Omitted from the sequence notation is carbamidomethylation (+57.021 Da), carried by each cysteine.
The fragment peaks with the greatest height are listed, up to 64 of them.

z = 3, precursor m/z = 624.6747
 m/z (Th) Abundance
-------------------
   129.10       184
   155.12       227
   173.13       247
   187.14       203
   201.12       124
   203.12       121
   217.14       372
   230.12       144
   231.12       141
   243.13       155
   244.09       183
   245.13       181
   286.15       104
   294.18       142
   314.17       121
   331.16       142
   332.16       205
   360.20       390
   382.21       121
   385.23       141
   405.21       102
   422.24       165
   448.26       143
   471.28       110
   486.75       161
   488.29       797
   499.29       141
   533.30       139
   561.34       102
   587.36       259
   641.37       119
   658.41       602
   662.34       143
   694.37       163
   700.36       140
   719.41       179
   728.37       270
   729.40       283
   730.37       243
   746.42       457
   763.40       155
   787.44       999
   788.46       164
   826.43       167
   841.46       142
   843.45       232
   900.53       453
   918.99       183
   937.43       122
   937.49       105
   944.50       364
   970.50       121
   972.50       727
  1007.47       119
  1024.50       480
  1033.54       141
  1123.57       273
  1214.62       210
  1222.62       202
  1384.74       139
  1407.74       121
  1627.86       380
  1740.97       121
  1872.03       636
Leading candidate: MISRLQNEIEAVKGQR
P(correct): 0.95
Theoretical neutral mass: 1871.0047 Da
Error: -1.3 ppm
Matched intensity: 54%
Bond coverage: 11 of 15
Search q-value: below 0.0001
Observed mass: 1871.002 Da
Order not fixed by the main ion series: R4-Q6, G14-R16
Annotated peaks: y3 +GQR at 360.20 | y4 +K at 488.29 | y5 +V at 587.36 | y6 +A at 658.41 | y7 +E at 787.44 | y8 +I at 900.53 | y14 at 1627.86 | y15 +I at 1740.97 | b2 +MI at 245.13 | b3 +S at 332.16 | b6 +RLQ at 729.40 | b7 +N at 843.45 | b8 +E at 972.50 | b8++ at 486.75 | b10 +IE at 1214.62 | b12 +AV at 1384.74 | y2-NH3 at 286.15 | y4-NH3 at 471.28 | y6-NH3 at 641.37 | b7-NH3 at 826.43 | a2 at 217.14 | a8 at 944.50 | internal-IS-CO at 173.13 | internal-IS at 201.12 | internal-EI at 243.13 | internal-NE at 244.09 | internal-IEA at 314.17

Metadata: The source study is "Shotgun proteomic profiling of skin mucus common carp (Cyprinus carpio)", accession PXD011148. This sample is of Cyprinus carpio origin. Conditions of this sample: material: skin mucus; treatment: Ichthyophthirius multifiliis exposure by cohabitation; time: 9 days post-exposure; group: exposed 9 days. Proteins were cut into peptides with trypsin. MS instrument: TripleTOF 5600.